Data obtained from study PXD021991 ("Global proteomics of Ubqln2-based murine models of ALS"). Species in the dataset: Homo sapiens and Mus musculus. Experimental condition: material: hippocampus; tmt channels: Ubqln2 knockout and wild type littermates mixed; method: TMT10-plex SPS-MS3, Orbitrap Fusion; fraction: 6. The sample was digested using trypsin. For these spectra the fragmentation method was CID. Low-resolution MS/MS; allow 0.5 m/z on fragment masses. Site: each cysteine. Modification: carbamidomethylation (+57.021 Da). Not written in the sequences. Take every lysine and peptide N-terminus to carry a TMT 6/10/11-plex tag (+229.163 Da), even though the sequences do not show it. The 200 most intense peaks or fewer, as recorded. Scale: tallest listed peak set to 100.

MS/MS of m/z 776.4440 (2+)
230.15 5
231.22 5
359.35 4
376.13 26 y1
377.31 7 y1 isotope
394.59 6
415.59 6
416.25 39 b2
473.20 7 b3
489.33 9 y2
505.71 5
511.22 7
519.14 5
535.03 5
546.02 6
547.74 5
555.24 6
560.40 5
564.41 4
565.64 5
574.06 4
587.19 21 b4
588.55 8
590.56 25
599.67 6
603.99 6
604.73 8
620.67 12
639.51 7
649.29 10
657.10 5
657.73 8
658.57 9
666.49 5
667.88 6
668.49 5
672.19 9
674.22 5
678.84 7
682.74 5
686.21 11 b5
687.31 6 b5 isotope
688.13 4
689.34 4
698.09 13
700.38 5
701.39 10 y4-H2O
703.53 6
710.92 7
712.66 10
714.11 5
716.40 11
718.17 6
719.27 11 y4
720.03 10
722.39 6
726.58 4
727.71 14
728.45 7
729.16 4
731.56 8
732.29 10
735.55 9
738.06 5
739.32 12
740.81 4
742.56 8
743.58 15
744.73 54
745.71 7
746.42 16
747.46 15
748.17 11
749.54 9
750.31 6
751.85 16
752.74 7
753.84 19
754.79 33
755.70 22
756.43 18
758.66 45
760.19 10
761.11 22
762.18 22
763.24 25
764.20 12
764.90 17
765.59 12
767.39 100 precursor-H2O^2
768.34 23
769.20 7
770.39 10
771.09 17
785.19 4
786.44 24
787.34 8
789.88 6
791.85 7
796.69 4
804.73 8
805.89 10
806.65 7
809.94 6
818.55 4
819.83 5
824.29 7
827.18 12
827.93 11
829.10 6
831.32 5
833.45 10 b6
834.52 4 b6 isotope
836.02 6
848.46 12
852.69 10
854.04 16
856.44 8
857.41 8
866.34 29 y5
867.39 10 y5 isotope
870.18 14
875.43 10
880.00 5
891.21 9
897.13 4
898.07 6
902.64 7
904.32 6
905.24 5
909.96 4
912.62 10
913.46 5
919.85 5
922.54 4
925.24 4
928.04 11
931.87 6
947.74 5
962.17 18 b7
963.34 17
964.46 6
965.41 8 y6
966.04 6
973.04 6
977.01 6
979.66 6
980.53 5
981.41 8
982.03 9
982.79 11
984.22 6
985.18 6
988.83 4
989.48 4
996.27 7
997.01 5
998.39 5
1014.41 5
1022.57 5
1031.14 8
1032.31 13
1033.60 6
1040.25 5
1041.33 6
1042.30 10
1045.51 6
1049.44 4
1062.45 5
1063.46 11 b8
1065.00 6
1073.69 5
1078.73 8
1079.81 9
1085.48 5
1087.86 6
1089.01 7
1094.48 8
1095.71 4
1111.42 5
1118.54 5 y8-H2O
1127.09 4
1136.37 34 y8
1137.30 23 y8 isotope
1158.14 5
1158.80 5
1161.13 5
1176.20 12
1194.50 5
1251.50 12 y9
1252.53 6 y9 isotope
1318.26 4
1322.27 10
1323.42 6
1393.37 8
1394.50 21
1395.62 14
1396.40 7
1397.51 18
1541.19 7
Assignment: ADGNVFETIK, confident
Calculated mass: 1550.8710 Da
Precursor mass error: +1.6 ppm
Cleavages seen: 9 of 9
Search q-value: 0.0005
Protein match: WD repeat domain 17 (Wdr17, E9Q271)
Precursor neutral mass: 1550.873 Da
Stretches of unproven order: none